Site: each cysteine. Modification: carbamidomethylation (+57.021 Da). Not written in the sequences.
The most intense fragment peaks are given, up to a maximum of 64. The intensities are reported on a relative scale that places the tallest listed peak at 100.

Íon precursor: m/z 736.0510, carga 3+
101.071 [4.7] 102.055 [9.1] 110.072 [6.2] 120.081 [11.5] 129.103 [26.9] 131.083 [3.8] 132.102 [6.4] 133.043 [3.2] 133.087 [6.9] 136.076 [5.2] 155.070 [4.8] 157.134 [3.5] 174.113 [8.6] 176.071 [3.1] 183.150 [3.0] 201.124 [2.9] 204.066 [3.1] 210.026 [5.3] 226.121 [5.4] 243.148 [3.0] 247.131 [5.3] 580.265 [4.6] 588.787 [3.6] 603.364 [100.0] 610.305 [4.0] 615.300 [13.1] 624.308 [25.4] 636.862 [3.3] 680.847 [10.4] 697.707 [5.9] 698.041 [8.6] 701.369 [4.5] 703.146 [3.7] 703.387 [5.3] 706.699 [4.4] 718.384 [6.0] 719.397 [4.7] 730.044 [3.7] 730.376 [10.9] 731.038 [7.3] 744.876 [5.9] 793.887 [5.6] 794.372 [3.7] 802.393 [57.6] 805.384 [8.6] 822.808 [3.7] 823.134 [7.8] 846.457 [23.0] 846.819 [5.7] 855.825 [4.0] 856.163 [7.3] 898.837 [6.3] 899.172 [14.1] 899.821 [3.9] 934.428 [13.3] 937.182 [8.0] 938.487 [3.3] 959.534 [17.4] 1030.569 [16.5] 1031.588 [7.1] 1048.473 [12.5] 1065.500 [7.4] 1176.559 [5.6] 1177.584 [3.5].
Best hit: DSGFREIENKAIQDPRLFA, probability 90%
Mods: none
Theoretical neutral mass: 2205.1178 Da
Precursor error: +6.0 ppm
Share of listed intensity explained: 64%
Backbone bonds with an ion: 9 of 18
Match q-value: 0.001
Observed mass: 2205.131 Da
Ion assignments: 603.364 [y5], 802.393 [b14 2+], 624.308 [b11 2+], 846.457 [y7], 959.534 [y8], 1030.569 [y9], 934.428 [b8], 615.300 [b11-H2O 2+], 1048.473 [b9], 120.081 [F immonium], 730.376 [p-NH3 3+], 680.847 [b12 2+], 102.055 [E immonium], 698.041 [y18 3+ M+1], 805.384 [b7], 718.384 [y6], 697.707 [y18 3+], 744.876 [b13 2+], 793.887 [b14-NH3 2+], 1176.559 [b10], 101.071 [Q immonium], 580.265 [b10-NH3 2+], 701.369 [y12 2+], 730.044 [p-H2O 3+], 588.787 [b10 2+], 636.862 [y11 2+], 243.148 [int(NK)]

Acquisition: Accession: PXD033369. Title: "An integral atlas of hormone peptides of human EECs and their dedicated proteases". Sampled organism(s): Homo sapiens. Lysates: urea lysis, methanol/chloroform peptide extraction; supernatants acidified. Reduction/alkylation, Oasis HLB SPE. Nano-LC C18 (Poroshell 50 cm), 95 min gradient, Orbitrap Exploris 480 DDA, stepped HCD. Sample details: genotype: wild type. The workflow contained no protease digestion step. Which instrument? Orbitrap Exploris 480.